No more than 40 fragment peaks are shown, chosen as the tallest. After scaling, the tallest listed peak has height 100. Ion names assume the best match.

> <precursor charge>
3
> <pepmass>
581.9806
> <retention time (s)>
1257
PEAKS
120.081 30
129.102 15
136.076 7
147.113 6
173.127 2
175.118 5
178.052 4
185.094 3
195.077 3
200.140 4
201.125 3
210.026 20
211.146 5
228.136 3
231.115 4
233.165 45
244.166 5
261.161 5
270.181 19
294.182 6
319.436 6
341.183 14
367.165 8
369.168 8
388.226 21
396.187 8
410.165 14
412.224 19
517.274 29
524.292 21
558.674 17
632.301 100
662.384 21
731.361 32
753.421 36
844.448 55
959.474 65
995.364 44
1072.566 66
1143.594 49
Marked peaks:
y1	175.12
y4	388.23
y5	517.27
y6	632.30
y7	731.36
y8	844.45
y9	959.47
y10	1072.57
y11	1143.59
b2	261.16
a2	233.17
internal KA	200.14
internal PDK	341.18
immonium F	120.08
Peptide call: FLPDKAIDLVDEAAAR
Est. probability: 99%
PTMs: none
Explained intensity: 63%
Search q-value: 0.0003
Observed mass: 1742.920 Da
Stretches of unproven order: F1-L2, P3-K5

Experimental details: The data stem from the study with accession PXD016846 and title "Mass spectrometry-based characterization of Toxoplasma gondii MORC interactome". Species in the dataset: Toxoplasma gondii RH and Toxoplasma gondii PRU. Conditions of this sample: genotype: HA-Flag-tagged MORC, ku80 knockout; material: parasite cell extract, affinity purified eluate gel band; treatment: anti-FLAG pull-down of MORC. For digestion, trypsin was used.